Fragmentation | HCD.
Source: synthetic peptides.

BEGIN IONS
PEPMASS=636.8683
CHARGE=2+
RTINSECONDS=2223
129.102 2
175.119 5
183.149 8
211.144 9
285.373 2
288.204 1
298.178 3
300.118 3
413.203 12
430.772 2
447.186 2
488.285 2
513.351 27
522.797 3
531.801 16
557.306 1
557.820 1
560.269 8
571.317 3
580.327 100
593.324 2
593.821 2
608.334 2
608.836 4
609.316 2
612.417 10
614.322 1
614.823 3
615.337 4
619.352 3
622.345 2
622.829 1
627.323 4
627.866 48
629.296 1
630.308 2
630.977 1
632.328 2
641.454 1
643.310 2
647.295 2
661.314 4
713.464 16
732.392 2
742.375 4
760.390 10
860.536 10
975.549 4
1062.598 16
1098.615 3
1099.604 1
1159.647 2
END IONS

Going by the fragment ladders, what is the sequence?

The precursor ion (m/z 636.8683, charge 2+) has a neutral mass of 1271.722 Da.

y ladder from the C-terminus, baseline water + proton = 19.018:
y1 175.119: +156.101 = R
y2 288.204: +113.085 = L/I
y4 513.351: +225.147 = possibly K + P
y5 612.417: +99.066 = V
y6 713.464: +101.047 = T
y7 860.536: +147.072 = F
y9 1062.598: +202.062 = possibly A + M, or D + S
y10 1159.647: +97.049 = P
Difference between MH+ and the last y ion: 113.08 = L/I

From a start of one proton (1.007), the b ions read from the N-terminal end:
b2 211.144: +210.137 = possibly L/I + P
b3 298.178: +87.034 = S
b4 413.203: +115.025 = D
b5 560.269: +147.066 = F
b6 661.314: +101.045 = T
b7 760.390: +99.076 = V
b(n) 1098.615: +338.225 = residues not identified by this step
From the final b ion to the full peptide (MH+, water subtracted): 156.10 = R

The steps fix LPSDFTV[225.147 Da]LR, where a mass stands for residues that they leave open. Any L could be I.

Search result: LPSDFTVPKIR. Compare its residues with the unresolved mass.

- PK: calculated 225.148, observed 225.147
Whole peptide: calculated 1271.724 Da, measured 1271.722.

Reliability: 99%
Peak assignments:
  175.119 y1 +R
  288.204 y2 +I
  513.351 y4 +PK
  612.417 y5 +V
  713.464 y6 +T
  860.536 y7 +F
  430.772 y7²⁺
  488.285 y8²⁺ +D
  1062.598 y9 +S
  531.801 y9²⁺
  1159.647 y10 +P
  580.327 y10²⁺
  211.144 b2 +LP
  298.178 b3 +S
  413.203 b4 +D
  560.269 b5 +F
  661.314 b6 +T
  760.390 b7 +V
  1098.615 b10 +PKI
  522.797 y9-H2O²⁺
  571.317 y10-H2O²⁺
  643.310 b6-H2O
  742.375 b7-H2O
  183.149 a2
  732.392 a7
  627.866 p-H2O²⁺
  300.118 internal PSD
  447.186 internal PSDF